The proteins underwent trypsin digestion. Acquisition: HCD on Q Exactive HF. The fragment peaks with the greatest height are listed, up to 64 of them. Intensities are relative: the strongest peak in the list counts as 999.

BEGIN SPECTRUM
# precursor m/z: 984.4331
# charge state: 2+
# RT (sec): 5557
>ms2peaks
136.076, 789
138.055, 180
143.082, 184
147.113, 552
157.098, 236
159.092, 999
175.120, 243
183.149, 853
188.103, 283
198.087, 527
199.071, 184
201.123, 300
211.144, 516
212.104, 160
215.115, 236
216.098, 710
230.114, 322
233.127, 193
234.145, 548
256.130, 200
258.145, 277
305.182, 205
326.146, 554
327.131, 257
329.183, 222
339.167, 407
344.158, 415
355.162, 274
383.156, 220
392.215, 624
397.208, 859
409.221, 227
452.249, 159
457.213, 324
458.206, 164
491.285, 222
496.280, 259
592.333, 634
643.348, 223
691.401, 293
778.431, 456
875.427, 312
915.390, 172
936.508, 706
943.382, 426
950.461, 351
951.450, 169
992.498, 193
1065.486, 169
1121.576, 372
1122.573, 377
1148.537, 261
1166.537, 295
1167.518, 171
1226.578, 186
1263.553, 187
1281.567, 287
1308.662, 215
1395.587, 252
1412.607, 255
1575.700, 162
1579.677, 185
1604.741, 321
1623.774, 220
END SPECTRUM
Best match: unassigned